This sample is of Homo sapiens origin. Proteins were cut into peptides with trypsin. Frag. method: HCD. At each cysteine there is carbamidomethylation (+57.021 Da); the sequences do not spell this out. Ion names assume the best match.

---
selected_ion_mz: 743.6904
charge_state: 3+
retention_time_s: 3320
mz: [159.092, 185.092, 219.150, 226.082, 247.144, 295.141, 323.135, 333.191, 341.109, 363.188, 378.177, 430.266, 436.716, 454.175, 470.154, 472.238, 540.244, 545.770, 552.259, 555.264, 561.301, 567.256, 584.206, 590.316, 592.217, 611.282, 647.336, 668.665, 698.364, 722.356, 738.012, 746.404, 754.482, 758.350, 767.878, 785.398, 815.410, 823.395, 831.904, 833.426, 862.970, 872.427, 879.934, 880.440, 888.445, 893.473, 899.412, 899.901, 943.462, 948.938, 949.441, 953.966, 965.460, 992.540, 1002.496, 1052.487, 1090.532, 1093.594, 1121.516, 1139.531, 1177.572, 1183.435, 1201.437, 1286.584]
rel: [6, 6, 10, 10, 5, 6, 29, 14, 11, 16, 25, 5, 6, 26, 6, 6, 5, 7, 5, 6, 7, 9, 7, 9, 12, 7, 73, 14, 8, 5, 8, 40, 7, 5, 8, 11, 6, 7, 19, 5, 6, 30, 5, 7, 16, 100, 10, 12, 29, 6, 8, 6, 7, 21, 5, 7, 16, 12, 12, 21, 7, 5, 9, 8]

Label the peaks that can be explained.
159.092: imm W, 226.082: b2, 295.141: a3, 323.135: b3, 333.191: y2, 436.716: y7++, 454.175: b4, 472.238: y8++, 545.770: y9++, 552.259: int(HEVW), 561.301: y4, 567.256: b5, 668.665: y17+++, 698.364: y5, 738.012: precursor-NH3+++, 767.878: y13++, 785.398: y6, 823.395: y14-NH3++, 831.904: y14++, 872.427: y7, 879.934: y15-NH3++, 880.440: y15-NH3++ iso1, 888.445: y15++, 899.412: b16++, 943.462: y8, 948.938: b17++, 949.441: b17++ iso1, 953.966: y16++, 965.460: b8, 1002.496: y17++, 1052.487: b9, 1090.532: y9, 1121.516: b10-H2O, 1139.531: b10, 1177.572: y10, 1286.584: b11

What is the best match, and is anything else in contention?
(-17.03)-QNPMIQRNSSFASSHEVWK (confident)